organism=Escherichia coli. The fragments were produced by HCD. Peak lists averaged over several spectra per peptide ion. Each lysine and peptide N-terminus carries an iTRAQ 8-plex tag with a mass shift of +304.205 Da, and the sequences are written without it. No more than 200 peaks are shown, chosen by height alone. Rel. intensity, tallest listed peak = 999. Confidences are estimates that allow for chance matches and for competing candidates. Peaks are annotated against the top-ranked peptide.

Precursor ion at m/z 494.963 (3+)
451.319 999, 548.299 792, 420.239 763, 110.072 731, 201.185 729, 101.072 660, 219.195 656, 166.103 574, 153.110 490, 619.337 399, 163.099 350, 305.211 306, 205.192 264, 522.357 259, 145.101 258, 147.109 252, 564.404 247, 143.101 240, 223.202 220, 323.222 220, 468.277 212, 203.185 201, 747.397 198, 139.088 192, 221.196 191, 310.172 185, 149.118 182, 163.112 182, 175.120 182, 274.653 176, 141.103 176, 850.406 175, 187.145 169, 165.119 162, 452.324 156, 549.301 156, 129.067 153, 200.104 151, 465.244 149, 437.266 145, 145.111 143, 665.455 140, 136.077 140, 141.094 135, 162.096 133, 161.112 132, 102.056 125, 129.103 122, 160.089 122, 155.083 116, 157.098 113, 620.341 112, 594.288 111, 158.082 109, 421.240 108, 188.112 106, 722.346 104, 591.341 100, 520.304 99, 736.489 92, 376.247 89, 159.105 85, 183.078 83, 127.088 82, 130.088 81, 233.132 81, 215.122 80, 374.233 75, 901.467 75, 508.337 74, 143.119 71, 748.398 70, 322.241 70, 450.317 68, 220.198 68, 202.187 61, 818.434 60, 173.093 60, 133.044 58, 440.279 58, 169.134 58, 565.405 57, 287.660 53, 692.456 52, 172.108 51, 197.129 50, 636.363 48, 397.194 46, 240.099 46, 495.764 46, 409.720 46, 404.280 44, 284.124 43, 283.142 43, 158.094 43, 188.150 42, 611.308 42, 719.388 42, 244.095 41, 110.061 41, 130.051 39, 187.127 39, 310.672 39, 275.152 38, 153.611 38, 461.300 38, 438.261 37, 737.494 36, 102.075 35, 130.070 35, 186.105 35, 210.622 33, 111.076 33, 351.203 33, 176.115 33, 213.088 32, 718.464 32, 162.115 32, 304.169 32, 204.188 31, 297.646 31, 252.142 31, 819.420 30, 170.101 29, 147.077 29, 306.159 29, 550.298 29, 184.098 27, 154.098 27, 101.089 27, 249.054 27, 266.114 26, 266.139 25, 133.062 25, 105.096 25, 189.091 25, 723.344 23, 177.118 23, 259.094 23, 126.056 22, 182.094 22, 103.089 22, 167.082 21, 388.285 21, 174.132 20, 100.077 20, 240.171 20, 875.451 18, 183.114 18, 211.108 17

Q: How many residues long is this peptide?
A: It contains 8 residues.

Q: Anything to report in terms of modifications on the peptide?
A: Negative.

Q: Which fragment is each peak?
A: 451.319 y1 +K; 564.404 y2 +L; 665.455 y3 +T; 736.489 y4 +A; 420.239 b1 +D; 548.299 b2 +Q; 619.337 b3 +A; 747.397 b4 +Q; 818.434 b5 +A; 901.467 b6-H2O; 520.304 a2; 591.341 a3; 101.072 imm. Q; 305.211 cleaved tag; 102.075 imm. Q isotope; 421.240 b1 isotope; 452.324 y1 isotope; 549.301 b2 isotope; 550.298 b2 2nd isotope; 565.405 y2 isotope; 620.341 b3 isotope; 737.494 y4 isotope; 748.398 b4 isotope

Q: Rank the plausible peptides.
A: DQAQATLK
Assignment confidence: 99%
Other possibilities: -

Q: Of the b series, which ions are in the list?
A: b1, b2, b3, b4 and b5.

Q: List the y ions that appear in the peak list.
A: y1, y2, y3 and y4.

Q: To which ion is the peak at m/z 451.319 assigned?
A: m/z 451.319 = y1; the last residue (K), charge 1+.